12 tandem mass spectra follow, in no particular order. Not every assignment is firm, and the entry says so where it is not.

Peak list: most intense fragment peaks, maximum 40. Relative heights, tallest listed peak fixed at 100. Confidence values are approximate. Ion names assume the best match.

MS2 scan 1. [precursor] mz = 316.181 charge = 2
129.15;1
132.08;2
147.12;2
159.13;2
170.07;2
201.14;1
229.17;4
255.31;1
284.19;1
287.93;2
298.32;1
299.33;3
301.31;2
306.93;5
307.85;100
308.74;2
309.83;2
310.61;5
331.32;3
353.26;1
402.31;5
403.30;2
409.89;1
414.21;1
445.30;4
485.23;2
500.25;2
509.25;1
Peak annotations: nothing assigned
Putative IDs: unknown
Measured neutral mass: 630.347 Da

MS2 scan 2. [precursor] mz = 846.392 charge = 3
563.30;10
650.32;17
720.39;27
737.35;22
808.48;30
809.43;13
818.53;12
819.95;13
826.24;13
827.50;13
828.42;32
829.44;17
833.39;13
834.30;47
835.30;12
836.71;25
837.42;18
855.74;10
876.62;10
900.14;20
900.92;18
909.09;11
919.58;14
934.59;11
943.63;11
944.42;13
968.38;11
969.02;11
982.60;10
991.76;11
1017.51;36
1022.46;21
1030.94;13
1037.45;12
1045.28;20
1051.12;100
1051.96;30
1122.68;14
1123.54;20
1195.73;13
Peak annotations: nothing assigned
Putative IDs: none found
Measured neutral mass: 2536.154 Da

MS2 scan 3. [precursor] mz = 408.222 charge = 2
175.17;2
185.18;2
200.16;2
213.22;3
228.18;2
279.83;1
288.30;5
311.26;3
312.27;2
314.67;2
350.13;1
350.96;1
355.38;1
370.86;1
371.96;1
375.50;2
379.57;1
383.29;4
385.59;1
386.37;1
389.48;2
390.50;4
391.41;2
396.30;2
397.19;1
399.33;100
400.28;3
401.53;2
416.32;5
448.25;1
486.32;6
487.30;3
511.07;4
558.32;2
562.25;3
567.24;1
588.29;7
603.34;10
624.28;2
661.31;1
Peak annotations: y1 +R at 175.17 | y2 +L at 288.30 | y3 +Q at 416.32 | y5 +AA at 558.32 | b3-H2O at 311.26 | b4-NH3 at 383.29 | precursor-H2O^2+ at 399.33
Putative IDs: {"QEAAQLR": "85%"}
Calculated monoisotopic mass: 814.4297 Da
Measured neutral mass: 814.429 Da

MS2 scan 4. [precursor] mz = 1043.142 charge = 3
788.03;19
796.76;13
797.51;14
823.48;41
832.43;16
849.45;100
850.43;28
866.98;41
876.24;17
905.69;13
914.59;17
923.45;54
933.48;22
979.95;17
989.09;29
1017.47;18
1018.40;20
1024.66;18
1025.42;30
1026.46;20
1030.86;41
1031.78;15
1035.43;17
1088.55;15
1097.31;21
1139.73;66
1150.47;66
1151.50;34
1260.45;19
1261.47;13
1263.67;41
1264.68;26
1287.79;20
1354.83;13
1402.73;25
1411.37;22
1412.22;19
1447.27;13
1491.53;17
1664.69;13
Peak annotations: nothing assigned
Putative IDs: no peptide assigned
Measured neutral mass: 3126.404 Da

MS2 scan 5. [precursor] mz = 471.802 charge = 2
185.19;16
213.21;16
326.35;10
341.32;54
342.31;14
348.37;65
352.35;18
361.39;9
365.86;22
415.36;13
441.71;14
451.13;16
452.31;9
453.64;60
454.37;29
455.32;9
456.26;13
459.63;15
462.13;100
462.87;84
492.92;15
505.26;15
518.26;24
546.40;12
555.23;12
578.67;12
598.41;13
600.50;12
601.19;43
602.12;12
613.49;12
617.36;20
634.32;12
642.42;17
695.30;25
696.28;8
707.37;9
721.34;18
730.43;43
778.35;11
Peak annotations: y5 at 518.26 | y6 +V at 617.36 | y7 +L at 730.43 | y7^2+ at 365.86 | y8^2+ +V at 415.36 | b2 +LV at 213.21 | b3 +L at 326.35 | b7-H2O at 707.37 | a2 at 185.19 | precursor-H2O^2+ at 462.87
Putative IDs: {"LVLVGDKAK": "80%"}
Measured neutral mass: 941.589 Da

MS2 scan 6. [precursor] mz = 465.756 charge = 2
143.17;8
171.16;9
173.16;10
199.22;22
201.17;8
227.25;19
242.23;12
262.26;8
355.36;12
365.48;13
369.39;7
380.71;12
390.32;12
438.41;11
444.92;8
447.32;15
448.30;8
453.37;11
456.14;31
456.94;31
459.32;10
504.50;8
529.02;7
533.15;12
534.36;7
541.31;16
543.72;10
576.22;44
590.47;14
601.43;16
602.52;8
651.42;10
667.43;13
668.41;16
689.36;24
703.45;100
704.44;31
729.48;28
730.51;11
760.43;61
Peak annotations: y4 at 390.32 | y5 +W at 576.22 | y6 +L at 689.36 | y7 +A at 760.43 | y7^2+ at 380.71 | b2 +GI at 171.16 | b3 +A at 242.23 | b4 +L at 355.36 | b5 +W at 541.31 | a2 at 143.17 | precursor-H2O^2+ at 456.94
Putative IDs: {"GIALWGGEK": "80%"}
Measured neutral mass: 929.497 Da

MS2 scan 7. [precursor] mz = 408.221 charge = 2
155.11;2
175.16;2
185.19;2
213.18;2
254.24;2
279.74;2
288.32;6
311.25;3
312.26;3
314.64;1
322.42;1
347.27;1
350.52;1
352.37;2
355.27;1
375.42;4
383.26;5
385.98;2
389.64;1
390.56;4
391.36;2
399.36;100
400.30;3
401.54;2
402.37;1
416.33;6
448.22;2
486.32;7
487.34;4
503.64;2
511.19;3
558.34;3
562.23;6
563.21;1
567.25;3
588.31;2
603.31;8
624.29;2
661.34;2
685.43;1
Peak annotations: y1 +R at 175.16 | y2 +L at 288.32 | y3 +Q at 416.33 | y5 +AA at 558.34 | b3-H2O at 311.25 | b3-NH3 at 312.26 | b4-NH3 at 383.26 | b5-NH3 at 511.19 | precursor-H2O^2+ at 399.36
Putative IDs: {"QEAAQLR": "90%"}
Calculated monoisotopic mass: 814.4297 Da
Measured neutral mass: 814.427 Da

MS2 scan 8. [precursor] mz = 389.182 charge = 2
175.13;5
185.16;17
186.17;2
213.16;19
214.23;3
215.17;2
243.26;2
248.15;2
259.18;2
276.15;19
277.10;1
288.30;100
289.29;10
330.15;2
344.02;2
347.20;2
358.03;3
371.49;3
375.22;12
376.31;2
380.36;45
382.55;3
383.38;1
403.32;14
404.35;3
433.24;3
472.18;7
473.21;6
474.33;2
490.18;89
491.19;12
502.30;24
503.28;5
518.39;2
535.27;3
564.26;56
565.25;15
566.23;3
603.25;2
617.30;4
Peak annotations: y2 +IR at 288.30 | y3 +D at 403.32 | y4 +D at 518.39 | b4 at 375.22 | b5 +D at 490.18 | b2-H2O at 185.16 | b5-H2O at 472.18 | a4 at 347.20 | precursor-H2O^2+ at 380.36 | b4 isotope at 376.31 | y3 isotope at 404.35 | b5 isotope at 491.19
Putative IDs: {"MAGDDIR": "60%"}
Measured neutral mass: 776.349 Da

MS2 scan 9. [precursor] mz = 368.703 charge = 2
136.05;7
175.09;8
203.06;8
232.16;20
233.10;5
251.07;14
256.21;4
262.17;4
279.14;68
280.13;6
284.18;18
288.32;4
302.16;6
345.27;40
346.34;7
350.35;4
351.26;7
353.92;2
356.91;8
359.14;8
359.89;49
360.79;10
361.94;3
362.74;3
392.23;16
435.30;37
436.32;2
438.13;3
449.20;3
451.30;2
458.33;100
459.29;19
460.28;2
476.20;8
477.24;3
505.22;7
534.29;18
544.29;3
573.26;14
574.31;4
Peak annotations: nothing assigned
Putative IDs: not identified
Measured neutral mass: 735.391 Da

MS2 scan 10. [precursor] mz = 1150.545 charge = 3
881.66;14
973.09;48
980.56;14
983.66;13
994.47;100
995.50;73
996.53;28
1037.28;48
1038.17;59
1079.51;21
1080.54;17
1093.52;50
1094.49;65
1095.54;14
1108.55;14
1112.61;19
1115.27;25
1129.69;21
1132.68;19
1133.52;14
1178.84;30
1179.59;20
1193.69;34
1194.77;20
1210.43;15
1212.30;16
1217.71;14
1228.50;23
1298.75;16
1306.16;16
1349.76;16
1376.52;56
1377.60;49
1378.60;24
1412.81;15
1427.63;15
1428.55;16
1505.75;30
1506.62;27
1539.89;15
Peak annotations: nothing assigned
Putative IDs: unassigned
Measured neutral mass: 3448.613 Da

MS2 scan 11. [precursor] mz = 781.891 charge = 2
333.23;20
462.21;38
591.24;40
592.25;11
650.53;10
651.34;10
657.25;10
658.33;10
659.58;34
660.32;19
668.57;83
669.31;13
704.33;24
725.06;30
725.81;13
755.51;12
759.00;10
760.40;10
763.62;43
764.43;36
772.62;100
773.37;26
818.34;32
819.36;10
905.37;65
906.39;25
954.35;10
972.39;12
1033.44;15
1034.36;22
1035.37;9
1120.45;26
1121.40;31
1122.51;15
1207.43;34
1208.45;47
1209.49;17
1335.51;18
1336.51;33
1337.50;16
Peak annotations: nothing assigned
Putative IDs: no confident match
Measured neutral mass: 1561.767 Da

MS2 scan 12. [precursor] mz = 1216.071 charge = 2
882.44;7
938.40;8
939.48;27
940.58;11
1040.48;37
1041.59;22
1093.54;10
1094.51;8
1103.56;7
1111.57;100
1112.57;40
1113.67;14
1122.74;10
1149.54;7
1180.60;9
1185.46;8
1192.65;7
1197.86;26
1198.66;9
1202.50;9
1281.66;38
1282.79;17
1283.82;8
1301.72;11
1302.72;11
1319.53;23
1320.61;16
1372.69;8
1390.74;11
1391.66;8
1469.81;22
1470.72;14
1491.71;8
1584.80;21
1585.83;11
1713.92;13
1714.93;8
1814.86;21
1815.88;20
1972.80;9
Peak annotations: nothing assigned
Putative IDs: unidentified
Measured neutral mass: 2430.127 Da

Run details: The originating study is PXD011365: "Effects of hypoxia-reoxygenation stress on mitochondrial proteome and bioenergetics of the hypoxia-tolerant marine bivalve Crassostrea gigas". The sample under study is from Magallana gigas. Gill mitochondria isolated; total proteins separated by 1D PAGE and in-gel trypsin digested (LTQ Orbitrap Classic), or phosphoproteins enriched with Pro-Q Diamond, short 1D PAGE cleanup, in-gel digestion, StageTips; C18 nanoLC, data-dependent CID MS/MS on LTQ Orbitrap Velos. The protease used was trypsin. Low-resolution MS/MS; allow 0.5 m/z on fragment masses.